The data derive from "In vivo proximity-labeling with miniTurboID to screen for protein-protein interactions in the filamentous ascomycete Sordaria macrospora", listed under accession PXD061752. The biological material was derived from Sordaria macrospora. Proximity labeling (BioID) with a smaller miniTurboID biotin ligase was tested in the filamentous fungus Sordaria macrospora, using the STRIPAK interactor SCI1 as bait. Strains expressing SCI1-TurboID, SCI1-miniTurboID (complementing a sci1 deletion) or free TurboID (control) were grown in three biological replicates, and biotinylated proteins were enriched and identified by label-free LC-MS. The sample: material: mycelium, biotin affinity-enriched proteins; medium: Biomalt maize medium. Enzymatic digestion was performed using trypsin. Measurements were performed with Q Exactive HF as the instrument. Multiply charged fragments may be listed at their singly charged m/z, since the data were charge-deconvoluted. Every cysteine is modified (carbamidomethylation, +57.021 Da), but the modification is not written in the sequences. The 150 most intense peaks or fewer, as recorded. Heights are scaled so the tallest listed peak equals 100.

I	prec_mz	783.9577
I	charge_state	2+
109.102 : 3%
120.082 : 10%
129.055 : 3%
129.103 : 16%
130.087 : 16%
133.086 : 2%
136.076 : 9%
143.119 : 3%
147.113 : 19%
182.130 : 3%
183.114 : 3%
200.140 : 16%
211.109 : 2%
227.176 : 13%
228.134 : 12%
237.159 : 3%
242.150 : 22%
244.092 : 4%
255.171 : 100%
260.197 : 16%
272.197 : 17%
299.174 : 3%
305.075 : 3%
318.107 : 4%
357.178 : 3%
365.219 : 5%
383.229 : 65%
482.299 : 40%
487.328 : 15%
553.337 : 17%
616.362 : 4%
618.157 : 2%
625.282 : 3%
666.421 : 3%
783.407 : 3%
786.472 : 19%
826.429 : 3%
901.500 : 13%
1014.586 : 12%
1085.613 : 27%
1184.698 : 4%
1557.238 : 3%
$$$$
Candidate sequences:
1. [Formyl]-IIQVALDGLENILK, 0.90
PTMs: formylation on the N-terminus | Formula: C71H123N17O22 | Precursor error: -1.3 ppm | From protein: Importin subunit alpha (SMACR_03949, A0A8S9A354) | Position in protein: 438-451 | Observed mass: 1565.901 Da
Ion assignments: y(1) = 147.113; y(2) = 260.197; y(4) = 487.328; y(5) = 616.362; y(7) = 786.472; y(8) = 901.500; y(9) = 1014.586; y(10) = 1085.613; y(11) = 1184.698; b(2) = 255.171; b(3) = 383.229; b(4) = 482.299; b(5) = 553.337; b(6) = 666.421; y(1)-H2O = 129.103; y(1)-NH3 = 130.087; b(2)-H2O = 237.159; b(3)-H2O = 365.219; a(2) = 227.176; QV-CO internal = 200.140; QV internal = 228.134; IQ internal = 242.150; EN internal = 244.092; QVA internal = 299.174; LEN internal = 357.178